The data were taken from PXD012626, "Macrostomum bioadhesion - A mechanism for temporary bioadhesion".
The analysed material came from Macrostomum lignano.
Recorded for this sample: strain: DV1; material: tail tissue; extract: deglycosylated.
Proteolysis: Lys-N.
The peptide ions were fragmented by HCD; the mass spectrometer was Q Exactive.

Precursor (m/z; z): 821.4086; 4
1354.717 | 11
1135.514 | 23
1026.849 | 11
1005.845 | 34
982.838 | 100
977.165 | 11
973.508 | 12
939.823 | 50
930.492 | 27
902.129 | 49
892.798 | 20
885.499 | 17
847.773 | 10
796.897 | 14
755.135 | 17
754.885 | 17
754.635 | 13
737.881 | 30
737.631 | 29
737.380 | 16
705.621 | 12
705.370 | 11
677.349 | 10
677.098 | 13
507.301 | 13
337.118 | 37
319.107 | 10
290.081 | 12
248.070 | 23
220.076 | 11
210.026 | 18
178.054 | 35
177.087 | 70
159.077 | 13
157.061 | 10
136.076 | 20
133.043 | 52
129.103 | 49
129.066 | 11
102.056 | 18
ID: KMRQELVKPEDGRAMAERIGASSYIEC(+57.02)SA
Reliability: 90%
Alternative assignments: none
Mods: carbamidomethylation on C27 | Formula: C136H228N42O46S3 | Calculated monoisotopic mass: 3281.5955 Da | Mass error: +3.0 ppm | Share of listed intensity explained: 57% | Bond coverage: 8 of 28 | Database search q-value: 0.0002 | Measured neutral mass: 3281.605 Da | Order taken from the database: K1-V7, P9-D11, G12-S23, S28-A29
Peak labels: imm. E (102.056), internal GA (129.066), imm. C(cam) (133.043), imm. Y (136.076), y2-18 (159.077), y2 (177.087), internal C(+57.02)S-28 (220.076), internal C(+57.02)S (248.070), internal EC(+57.02) (290.081), y3-18 (319.107), y3 (337.118), b8^2 (507.301), b23^3 (847.773), b7 (885.499), b24^3 (902.129), b25^3 (939.823), b26^3 (982.838), y21^2 (1135.514), b11 (1354.717)